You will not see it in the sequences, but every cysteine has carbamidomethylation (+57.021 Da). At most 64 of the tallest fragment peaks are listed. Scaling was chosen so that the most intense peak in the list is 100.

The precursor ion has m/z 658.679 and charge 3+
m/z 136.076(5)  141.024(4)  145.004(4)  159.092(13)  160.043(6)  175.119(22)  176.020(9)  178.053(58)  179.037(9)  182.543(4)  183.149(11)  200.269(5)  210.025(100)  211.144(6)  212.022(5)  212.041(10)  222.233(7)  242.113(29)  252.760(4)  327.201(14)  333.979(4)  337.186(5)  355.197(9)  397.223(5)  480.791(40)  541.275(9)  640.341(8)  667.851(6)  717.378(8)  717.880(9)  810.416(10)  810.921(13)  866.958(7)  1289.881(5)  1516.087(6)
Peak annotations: 175.12 is y1, 480.79 is y8^2, 667.85 is y12^2, 717.38 is y13^2, 810.42 is y14^2, 866.96 is y15^2, 242.11 is b3, 355.20 is b4, 541.28 is b5, 640.34 is b6, 337.19 is b4-H2O, 327.20 is a4, 397.22 is internal PLW, 159.09 is imm W, 717.88 is y13^2 isotope, 810.92 is y14^2 isotope
Proposed sequence: SGPLWVGSDDPRASKFVR, probability 90%
Modified residues: none
Chemical formula: C88H136N26O26
Calculated mass: 1973.0119 Da
Share of listed intensity explained: 44%
Bonds covered: 6 of 17
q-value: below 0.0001
From protein: Translation initiation factor IF-2, chloroplastic (LtaPh_2211900, A0A640KHR1)
Measured neutral mass: 1973.015 Da
Residues whose order the peaks leave open: S1-P3, G7-D10, P11-V17

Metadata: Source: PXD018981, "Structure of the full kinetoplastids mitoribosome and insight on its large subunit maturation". The study covers Leishmania tarentolae and Trypanosoma cruzi cruzi. The protein sample was treated with trypsin for digestion. Mass spectrometer: Q Exactive. Fragmentation method: HCD.